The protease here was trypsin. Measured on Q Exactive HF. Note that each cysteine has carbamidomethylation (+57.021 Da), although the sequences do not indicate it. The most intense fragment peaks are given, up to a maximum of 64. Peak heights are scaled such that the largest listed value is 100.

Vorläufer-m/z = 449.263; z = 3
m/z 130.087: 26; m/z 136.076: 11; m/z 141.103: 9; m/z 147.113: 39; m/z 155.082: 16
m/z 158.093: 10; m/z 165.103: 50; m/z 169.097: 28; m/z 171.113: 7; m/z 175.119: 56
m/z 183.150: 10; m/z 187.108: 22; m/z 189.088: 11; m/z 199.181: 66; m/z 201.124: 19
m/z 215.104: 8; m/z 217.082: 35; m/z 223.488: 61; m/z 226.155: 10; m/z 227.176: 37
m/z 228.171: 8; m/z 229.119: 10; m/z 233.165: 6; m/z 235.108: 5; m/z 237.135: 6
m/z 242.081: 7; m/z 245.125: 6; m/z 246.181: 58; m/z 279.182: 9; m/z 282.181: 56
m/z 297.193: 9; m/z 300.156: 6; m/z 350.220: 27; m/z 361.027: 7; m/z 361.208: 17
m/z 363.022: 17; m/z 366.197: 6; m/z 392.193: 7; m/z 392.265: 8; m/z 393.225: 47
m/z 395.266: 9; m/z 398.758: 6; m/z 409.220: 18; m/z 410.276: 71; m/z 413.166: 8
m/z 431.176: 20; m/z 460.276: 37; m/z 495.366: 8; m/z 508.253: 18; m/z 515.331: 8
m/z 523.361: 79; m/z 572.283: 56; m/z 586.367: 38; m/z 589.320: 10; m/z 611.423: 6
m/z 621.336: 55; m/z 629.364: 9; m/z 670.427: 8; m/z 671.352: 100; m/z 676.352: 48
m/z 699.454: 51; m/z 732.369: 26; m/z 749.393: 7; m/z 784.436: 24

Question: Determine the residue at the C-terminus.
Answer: It is lysine (K).

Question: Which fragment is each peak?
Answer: {"y1": 147.113, "y2": 246.181, "y3": 361.208, "y4": 460.276, "y5": 589.320, "y6": 676.352, "b2": 226.155, "b3": 297.193, "b4": 410.276, "b5": 523.361, "b6": 670.427, "y1-NH3": 130.087, "y2-H2O": 228.171, "b3-H2O": 279.182, "b4-H2O": 392.265, "a5": 495.366, "internal-PAL": 282.181, "internal-PALL": 395.266, "internal-SEVD": 431.176, "internal-PALLFS": 629.364}

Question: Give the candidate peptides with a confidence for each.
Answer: KPALLFSEVDVK
Match confidence: 0.99
Competing matches: none
Probably mixed in: FQLDAFR (2+, m/z 448.74): y1 175.119, y3 393.225, y4 508.253, y5 621.336, y6 749.393